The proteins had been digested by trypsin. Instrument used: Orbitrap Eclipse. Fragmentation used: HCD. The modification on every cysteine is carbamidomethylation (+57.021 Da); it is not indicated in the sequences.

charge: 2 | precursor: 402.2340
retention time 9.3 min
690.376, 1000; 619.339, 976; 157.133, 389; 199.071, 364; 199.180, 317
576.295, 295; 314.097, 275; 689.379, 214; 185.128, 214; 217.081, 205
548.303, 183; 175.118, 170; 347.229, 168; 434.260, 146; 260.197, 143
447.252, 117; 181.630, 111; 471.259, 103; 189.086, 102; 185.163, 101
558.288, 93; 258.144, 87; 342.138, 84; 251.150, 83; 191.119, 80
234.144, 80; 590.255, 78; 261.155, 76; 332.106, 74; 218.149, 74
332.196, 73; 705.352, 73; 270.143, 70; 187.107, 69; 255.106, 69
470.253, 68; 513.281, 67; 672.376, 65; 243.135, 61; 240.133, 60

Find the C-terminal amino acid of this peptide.
Lysine, written K.

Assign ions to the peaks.
- 157.133: a_2
- 185.128: b_2
- 260.197: y_2
- 347.229: y_3
- 434.260: y_4
- 548.303: y_5
- 619.339: y_6
- 690.376: y_7

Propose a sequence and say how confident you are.
LAANSSLK (almost certain, 99%)

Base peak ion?
m/z 690.376 is y_7: the last 7 residues (AANSSLK), charge 1+.